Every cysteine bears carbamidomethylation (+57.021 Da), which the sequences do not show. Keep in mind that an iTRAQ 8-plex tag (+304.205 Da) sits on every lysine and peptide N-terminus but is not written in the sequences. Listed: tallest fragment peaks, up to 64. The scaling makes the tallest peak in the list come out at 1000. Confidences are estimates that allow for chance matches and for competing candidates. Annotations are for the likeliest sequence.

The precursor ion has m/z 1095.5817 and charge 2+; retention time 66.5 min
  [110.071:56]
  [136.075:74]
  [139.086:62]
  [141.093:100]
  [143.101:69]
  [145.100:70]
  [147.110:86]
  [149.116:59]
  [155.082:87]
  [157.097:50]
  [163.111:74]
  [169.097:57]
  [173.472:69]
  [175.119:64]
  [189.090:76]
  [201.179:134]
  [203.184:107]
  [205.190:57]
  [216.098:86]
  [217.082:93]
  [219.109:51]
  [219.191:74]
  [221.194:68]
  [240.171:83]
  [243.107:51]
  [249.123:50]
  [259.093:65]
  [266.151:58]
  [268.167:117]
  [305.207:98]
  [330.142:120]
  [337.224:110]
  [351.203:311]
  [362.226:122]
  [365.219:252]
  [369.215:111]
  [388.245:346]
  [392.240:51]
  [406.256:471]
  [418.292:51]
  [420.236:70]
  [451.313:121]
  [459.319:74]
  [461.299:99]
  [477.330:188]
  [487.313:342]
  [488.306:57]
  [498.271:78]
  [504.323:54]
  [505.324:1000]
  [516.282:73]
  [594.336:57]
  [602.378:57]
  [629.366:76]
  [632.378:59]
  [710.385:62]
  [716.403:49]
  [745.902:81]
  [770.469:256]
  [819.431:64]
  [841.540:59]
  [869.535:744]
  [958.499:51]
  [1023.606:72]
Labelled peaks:
  406.256 b1 +T
  505.324 b2 +V
  602.378 b3 +P
  770.469 b5 +PA
  869.535 b6 +V
  1023.606 b8 +PG
  259.093 y2-18
  487.313 b2-18
  477.330 a2
  841.540 a6
  243.107 internal GGQ
  365.219 internal VPPA
  516.282 internal PGITF
Rank 1: TVPPAVPGITFLSGGQSEE
ID confidence: medium

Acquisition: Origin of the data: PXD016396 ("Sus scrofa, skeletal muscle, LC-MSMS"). Sample from Sus scrofa domesticus. Sample conditions: run type: fraction series; strain: Duroc x Landrace x Large White crossbred; material: longissimus dorsi skeletal muscle; multiplexed diets: control (1.31% lysine), lysine deficiency (0.83% lysine), lysine rescue, pooled reference; fraction: 8. The sample was digested using trypsin. Instrument: Orbitrap Fusion (fragmentation by HCD).